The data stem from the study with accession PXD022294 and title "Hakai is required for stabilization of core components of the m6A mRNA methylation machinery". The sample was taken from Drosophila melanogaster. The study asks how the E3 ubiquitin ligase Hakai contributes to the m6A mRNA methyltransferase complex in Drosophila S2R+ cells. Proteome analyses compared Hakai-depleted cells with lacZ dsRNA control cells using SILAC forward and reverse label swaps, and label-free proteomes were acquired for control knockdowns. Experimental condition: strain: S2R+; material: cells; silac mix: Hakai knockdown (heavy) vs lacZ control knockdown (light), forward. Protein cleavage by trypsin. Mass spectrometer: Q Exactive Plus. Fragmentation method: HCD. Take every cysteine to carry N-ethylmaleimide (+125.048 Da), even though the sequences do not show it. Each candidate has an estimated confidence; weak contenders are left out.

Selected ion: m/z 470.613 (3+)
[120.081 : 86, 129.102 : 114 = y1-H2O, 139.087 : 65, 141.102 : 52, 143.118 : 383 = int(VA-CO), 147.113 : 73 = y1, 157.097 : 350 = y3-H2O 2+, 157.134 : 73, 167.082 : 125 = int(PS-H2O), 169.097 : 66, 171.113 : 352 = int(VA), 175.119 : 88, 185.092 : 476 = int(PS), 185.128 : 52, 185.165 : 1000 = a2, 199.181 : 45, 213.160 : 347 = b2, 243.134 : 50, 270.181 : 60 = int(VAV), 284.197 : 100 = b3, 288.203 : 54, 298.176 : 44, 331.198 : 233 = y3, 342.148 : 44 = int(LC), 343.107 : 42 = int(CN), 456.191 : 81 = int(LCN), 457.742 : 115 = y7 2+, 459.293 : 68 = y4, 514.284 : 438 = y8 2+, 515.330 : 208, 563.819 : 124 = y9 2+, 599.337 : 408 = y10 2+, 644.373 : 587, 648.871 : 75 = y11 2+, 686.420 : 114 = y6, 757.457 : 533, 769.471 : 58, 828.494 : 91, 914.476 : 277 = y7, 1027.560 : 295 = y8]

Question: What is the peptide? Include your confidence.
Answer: LVAVLCNLKPSK - 99%

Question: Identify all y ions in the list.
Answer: y1, y3, y4, y6, y7, y8, y9, y10 and y11.

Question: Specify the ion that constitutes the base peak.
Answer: At m/z 185.165: a2, corresponding to the first 2 residues (LV), charge 1+, minus CO.

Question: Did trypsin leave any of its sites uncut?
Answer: No missed cleavages.